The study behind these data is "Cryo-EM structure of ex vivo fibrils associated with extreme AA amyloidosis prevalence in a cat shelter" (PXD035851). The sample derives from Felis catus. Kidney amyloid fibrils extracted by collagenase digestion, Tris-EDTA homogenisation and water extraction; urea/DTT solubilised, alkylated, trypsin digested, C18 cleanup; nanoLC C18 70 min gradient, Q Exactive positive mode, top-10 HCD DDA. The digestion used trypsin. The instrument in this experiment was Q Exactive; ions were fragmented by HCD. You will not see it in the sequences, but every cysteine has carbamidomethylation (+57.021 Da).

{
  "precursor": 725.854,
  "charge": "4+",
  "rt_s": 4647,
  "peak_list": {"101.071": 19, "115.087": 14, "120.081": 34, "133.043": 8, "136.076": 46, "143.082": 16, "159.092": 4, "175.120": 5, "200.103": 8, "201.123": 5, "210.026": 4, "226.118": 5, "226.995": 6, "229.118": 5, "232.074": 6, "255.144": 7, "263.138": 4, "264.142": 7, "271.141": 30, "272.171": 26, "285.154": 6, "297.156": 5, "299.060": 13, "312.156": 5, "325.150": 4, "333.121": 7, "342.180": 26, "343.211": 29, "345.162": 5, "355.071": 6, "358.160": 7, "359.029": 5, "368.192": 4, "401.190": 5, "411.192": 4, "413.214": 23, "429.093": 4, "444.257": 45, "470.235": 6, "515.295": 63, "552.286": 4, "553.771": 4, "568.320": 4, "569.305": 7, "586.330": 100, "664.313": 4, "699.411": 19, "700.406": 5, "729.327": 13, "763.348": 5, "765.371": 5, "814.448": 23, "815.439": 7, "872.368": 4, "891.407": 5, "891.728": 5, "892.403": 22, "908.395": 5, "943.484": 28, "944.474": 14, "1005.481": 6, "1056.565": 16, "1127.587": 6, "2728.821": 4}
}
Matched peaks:
| m/z | ion |
|---|---|
| 175.120 | y1 +R |
| 272.171 | y2 +P |
| 343.211 | y3 +A |
| 444.257 | y4 +T |
| 515.295 | y5 +A |
| 586.330 | y6 +A |
| 699.411 | y7 +I |
| 814.448 | y8 +D |
| 943.484 | y9 +E |
| 1056.565 | y10 +L |
| 1127.587 | y11 +A |
| 143.082 | b2 +AA |
| 271.141 | b3 +Q |
| 342.180 | b4 +A |
| 413.214 | b5 +A |
| 470.235 | b6 +G |
| 569.305 | b7 +V |
| 729.327 | b8 +C |
| 892.403 | b9 +Y |
| 1005.481 | b10 +I |
| 255.144 | y2-NH3 |
| 568.320 | y6-H2O |
| 285.154 | y6-NH3²⁺ |
| 325.150 | b4-NH3 |
| 552.286 | b7-NH3 |
| 115.087 | a2 |
| 200.103 | internal-AQ |
| 201.123 | internal-DI-CO |
| 229.118 | internal-DI |
| 232.074 | internal-CA |
| 333.121 | internal-ATC |
| 358.160 | internal-LED |
| 101.071 | Q immonium |
| 120.081 | F immonium |
| 133.043 | C(cam) immonium |
| 136.076 | Y immonium |
ID: AAQAAGVCYITSTFATCALEDIAATAPR
Posterior probability: 99%
Modified residues: only the fixed ones
Monoisotopic mass: 2899.3844 Da
Intensity explained: 82%
Backbone bonds with an ion: 20 of 27
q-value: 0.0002
Protein's organism: Felis catus